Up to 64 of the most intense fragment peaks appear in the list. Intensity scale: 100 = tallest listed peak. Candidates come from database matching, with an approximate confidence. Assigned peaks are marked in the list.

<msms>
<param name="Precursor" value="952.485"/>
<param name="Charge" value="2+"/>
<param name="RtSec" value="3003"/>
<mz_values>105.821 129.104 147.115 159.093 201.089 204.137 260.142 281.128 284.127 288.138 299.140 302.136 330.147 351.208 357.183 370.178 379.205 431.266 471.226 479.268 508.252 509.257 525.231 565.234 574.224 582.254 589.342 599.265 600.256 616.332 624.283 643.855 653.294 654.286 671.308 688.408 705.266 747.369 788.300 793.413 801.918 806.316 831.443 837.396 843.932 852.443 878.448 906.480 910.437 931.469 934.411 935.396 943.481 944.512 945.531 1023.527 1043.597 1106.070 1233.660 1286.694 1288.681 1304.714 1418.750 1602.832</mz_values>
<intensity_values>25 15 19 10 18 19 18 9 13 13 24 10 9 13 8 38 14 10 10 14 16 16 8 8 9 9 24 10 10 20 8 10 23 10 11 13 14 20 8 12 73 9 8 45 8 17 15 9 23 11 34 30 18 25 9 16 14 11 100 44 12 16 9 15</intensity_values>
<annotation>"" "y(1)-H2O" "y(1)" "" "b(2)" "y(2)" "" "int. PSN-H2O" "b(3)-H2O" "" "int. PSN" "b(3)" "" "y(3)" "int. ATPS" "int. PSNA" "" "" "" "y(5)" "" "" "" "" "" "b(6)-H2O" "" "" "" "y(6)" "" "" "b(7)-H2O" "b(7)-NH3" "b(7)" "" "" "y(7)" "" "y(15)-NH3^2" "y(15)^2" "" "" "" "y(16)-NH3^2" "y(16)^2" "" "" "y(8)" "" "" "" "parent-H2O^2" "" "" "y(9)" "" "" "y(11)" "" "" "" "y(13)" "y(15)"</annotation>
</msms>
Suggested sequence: EATPSNAPILYMHGAFGK
Match confidence: 99%
Calculated monoisotopic mass: 1902.9298 Da
Matched intensity: 51%
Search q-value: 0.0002
Source protein: Anaerobic ribonucleoside-triphosphate reductase (nrdD, A0AAW9K2U6)
Order not fixed by the main ion series: E1-A2, P4-S5, N6-A7, P8-I9, G14-A15
Probable co-eluting peptide: TWGGNTPC(cam)LEVVSAGVQK (2+, m/z 951.98): 288.138 [b(2)] | 431.266 [y(4)] | 589.342 [y(6)] | 688.408 [y(7)] | 1286.694 [y(12)]

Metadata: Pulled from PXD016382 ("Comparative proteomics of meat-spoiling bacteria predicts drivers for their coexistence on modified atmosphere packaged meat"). Conditions of this sample: material: bacterial cells; medium: meat simulation medium; time: exponential growth phase. Proteins were subjected to digestion with trypsin. Instrument: Q Exactive HF-X, HCD.